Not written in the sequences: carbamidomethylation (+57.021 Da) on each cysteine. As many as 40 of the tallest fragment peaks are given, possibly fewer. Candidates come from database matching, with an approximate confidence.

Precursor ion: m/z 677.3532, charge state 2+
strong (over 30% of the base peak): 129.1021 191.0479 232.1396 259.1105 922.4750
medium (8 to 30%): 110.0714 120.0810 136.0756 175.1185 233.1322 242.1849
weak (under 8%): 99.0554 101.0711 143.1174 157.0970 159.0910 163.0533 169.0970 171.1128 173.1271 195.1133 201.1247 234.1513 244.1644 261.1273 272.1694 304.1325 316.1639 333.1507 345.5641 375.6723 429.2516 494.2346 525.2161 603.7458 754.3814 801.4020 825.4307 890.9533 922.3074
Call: (carb)-M(ox)LKPAFIFDGR
Est. probability: 0.99
Close rivals: none found
PTMs: carbamylation on the N-terminus and oxidation on M1
Precursor error: +0.6 ppm
Matched intensity: 57%
Order not fixed by the main ion series: F6-I7, F8-D9
Peaks accounted for: 175.1185 -> y1; 232.1396 -> y2; 494.2346 -> y4; 754.3814 -> y6; 825.4307 -> y7; 922.4750 -> y8; 191.0479 -> b1; 304.1325 -> b2; 163.0533 -> a1; 169.0970 -> int PA; 242.1849 -> int LK; 316.1639 -> int PAF; 429.2516 -> int PAFI; 120.0810 -> Imm-F

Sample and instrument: Species: Homo sapiens. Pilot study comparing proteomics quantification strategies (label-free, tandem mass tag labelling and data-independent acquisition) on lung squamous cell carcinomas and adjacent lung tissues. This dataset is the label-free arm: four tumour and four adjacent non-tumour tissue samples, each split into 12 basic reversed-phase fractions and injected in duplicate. Tissue protein digested; peptides fractionated by basic reversed-phase LC into 12 fractions; label-free LC-MS/MS on Q Exactive (data-dependent acquisition), duplicate injections. Conditions of this sample: material: lung tissue; clinical group: adjacent non-tumor lung; method: label-free LC-MS/MS, Q Exactive, basic reversed-phase fractionation; fraction: bRPLC fraction 02. Digestion was done with trypsin. Fragmentation technique: HCD.